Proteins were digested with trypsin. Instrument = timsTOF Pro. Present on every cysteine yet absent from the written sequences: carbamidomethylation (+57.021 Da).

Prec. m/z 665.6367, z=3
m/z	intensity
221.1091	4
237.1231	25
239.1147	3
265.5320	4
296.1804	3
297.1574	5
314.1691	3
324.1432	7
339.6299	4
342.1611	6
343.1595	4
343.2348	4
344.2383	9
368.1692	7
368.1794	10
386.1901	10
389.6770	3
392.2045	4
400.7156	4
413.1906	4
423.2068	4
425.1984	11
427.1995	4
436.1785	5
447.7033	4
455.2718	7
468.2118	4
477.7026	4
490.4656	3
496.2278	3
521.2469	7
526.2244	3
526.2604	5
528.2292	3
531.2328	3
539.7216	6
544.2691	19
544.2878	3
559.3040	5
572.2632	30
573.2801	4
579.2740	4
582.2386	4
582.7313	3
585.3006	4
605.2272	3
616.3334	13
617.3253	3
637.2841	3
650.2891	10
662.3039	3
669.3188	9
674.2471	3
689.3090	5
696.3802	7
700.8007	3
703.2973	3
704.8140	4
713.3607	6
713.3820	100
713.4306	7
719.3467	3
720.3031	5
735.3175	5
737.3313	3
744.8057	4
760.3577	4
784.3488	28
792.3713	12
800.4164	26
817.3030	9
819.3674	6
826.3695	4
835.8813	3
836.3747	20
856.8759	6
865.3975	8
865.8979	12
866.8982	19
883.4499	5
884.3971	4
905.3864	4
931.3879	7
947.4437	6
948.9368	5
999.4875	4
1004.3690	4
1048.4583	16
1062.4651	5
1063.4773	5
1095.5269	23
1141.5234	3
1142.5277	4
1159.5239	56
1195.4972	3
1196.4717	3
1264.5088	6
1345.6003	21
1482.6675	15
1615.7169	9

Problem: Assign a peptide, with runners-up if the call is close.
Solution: TYFTHWPDM(ox)SPGSEPVK, 99%

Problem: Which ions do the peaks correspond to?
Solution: 713.3820 = y7 | 1159.5239 = y11 | 572.2632 = internal FTHW | 800.4164 = y8 | 237.1231 = a2 | 1095.5269 = y11-CH4SO | 1345.6003 = y12 | 836.3747 = b6 | 1048.4583 = b8 | 1482.6675 = y13 | 616.3334 = y6 | 792.3713 = y14²⁺ | 865.8979 = y15²⁺ | 650.2891 = b5 | 324.1432 = internal HW | 856.8759 = y15-H2O²⁺ | 1264.5088 = b10-H2O | 947.4437 = y9 | 883.4499 = y9-CH4SO | 559.3040 = y5 | 1063.4773 = y10 M+1 | 1062.4651 = y10 | 343.2348 = y3 | 392.2045 = y8-NH3²⁺ | 468.2118 = internal PGSEP | 400.7156 = y8²⁺ | 1142.5277 = y11-H2O M+1 | 1141.5234 = y11-H2O | 1195.4972 = b9 | 239.1147 = internal TH

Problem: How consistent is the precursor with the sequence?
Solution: theoretical_mz=665.6366; error=+0.1 ppm.

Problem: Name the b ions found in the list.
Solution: b5, b6, b8 and b9.